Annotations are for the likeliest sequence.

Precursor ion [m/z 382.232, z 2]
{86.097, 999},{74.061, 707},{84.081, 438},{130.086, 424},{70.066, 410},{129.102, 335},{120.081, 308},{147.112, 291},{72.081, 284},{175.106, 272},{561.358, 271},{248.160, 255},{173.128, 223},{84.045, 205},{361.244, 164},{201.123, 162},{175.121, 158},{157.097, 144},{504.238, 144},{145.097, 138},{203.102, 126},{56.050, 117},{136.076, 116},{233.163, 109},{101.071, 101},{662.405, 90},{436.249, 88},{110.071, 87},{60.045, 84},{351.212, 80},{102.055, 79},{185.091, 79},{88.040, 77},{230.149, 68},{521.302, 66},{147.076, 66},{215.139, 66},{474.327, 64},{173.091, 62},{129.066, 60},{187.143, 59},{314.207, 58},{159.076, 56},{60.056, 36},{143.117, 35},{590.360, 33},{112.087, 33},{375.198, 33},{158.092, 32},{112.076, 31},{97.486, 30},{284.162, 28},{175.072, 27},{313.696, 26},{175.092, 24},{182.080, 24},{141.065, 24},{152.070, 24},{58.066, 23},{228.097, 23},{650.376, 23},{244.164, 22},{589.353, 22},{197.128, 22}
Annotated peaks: y(1) +K (147.11); y(2) +T (248.16); y(3) +L (361.24); y(4) +L (474.33); y(5) +S (561.36); y(6) +T (662.41); b(2) +TT (203.10); y(1)-H2O (129.10); y(1)-NH3 (130.09); y(2)-H2O (230.15); b(2)-H2O (185.09); a(1) (74.06); a(2) (175.11); internal SL-CO (173.13); internal LT-CO (187.14); internal LT-H2O (197.13); internal SL (201.12); internal LT (215.14); internal SLL (314.21); imm S (60.05); imm K-NH3 (84.08); imm L/I (86.10)
Proposed sequence: TTSLLTK
P(correct): 0.99
Other contenders: -
Calculated monoisotopic mass: 762.4487 Da
Intensity explained: 60%
Bond coverage: 6 of 6
Taxon: Saccharomyces cerevisiae
Order not fixed by the main ion series: none

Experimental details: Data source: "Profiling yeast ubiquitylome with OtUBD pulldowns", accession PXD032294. The analysed material came from Saccharomyces cerevisiae. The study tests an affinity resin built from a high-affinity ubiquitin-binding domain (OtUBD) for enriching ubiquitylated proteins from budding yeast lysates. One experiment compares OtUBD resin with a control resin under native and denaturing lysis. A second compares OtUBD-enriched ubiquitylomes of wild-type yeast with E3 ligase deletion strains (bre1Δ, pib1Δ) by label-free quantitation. Sample conditions: material: whole cell lysate, affinity pulldown eluate; medium: YPD; time: mid-exponential phase. The peptides come from proteins digested with trypsin. Source instrument: Q Exactive.